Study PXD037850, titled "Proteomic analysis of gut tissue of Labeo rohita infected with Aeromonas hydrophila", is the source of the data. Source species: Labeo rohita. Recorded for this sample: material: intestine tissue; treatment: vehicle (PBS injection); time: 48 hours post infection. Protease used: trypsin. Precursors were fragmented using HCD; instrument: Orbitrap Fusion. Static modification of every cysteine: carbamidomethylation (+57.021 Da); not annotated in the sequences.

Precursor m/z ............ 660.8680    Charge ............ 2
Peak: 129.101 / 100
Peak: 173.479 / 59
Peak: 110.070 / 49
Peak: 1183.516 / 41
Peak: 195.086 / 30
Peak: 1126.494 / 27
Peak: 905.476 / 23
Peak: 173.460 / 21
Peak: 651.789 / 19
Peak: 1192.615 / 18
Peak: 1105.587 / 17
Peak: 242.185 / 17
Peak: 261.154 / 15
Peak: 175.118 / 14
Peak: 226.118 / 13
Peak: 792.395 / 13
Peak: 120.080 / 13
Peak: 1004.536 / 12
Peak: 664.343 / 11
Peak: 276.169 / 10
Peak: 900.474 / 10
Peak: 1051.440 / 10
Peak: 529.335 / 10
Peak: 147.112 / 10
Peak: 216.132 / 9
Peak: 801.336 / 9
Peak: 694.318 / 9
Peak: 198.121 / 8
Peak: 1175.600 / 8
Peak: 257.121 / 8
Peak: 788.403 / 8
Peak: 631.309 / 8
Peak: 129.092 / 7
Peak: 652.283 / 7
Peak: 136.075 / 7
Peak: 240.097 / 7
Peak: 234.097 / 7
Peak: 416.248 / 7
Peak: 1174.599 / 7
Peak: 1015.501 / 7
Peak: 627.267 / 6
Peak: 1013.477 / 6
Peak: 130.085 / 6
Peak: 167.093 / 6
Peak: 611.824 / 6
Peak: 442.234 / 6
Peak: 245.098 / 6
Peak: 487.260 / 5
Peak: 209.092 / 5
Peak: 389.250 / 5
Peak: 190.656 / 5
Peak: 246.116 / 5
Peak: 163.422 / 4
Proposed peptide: KSTVLQQQFNK (near certain)
Modifications: none
Molecular formula: C58H97N17O18
Share of listed intensity explained: 38%
Bonds covered: 8 of 10
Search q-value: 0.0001
Organism: Labeo rohita
Measured neutral mass: 1319.721 Da
Assigned peaks: {"y1 +K": 147.11, "y2 +N": 261.15, "y5 +QQF": 664.34, "y6 +Q": 792.40, "y7 +L": 905.48, "y8 +V": 1004.54, "y9 +T": 1105.59, "y10 +S": 1192.62, "b2 +KS": 216.13, "b4 +TV": 416.25, "b5 +L": 529.34, "b10": 1174.60, "y1-18": 129.10, "y1-17": 130.09, "y10-17": 1175.60, "b2-18": 198.12, "immonium F": 120.08}